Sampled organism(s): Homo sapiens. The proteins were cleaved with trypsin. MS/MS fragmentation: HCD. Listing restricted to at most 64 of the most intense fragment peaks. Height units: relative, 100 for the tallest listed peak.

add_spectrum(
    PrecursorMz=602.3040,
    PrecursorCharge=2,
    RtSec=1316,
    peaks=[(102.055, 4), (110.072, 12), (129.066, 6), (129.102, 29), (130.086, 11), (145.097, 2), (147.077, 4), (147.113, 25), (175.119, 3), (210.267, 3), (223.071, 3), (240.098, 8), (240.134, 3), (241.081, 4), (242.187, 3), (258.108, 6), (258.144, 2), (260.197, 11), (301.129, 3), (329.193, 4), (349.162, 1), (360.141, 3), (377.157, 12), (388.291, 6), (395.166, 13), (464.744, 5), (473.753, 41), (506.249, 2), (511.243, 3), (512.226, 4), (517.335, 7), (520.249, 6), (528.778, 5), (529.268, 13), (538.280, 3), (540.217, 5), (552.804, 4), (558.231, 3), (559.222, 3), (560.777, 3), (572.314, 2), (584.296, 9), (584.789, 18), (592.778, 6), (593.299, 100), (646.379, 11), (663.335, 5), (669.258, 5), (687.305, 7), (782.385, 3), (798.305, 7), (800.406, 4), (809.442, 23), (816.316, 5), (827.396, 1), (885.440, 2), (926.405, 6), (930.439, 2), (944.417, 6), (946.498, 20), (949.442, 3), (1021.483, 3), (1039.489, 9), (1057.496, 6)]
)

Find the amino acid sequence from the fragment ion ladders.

For precursor m/z 602.3040 and charge 2+: neutral mass 1202.593 Da.

y ladder from the C-terminus, baseline water + proton = 19.018:
y1 147.113: +128.095 = K
y2 260.197: +113.084 = L/I
y3 388.291: +128.094 = K
y4 517.335: +129.044 = E
y5 646.379: +129.044 = E
y6 809.442: +163.063 = Y
y7 946.498: +137.056 = H
From the last y ion up to MH+: 257.10 = a gap that could be A + W, or C(+57.02) + P, or E + Q

The b ladder begins at 1.007 (a proton) and is read from the N-terminus:
b2 258.108: +257.101 = a gap that could be A + W, or C(+57.02) + P, or E + Q
b3 395.166: +137.058 = H
b4 558.231: +163.065 = Y
b6 816.316: +258.085 = perhaps E + E
b7 944.417: +128.101 = K
b8 1057.496: +113.079 = L/I
How far from the last b ion to MH+ minus water? 128.09 = K

From these steps alone: {257.101}HYEEKLK. Any L could be I.

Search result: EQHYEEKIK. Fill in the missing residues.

EQ weighs 257.101, for the gap of 257.101.
The peptide's calculated mass is 1202.593 Da.

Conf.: high
Fragment matches:
102.055: a1
110.072: H immonium
129.102: y1-H2O
130.086: y1-NH3
147.113: y1
240.098: b2-H2O
240.134: EK-H2O internal
241.081: b2-NH3
242.187: y2-H2O
258.108: b2
258.144: EK internal
260.197: y2
301.129: HY internal
377.157: b3-H2O
388.291: y3
395.166: b3
464.744: y7-H2O^2
473.753: y7^2
517.335: y4
520.249: b8-H2O^2
528.778: y8-H2O^2
529.268: y8-NH3^2
540.217: b4-H2O
558.231: b4
593.299: p-H2O^2
646.379: y5
669.258: b5-H2O
798.305: b6-H2O
809.442: y6
816.316: b6
926.405: b7-H2O
944.417: b7
946.498: y7
1039.489: b8-H2O
1057.496: b8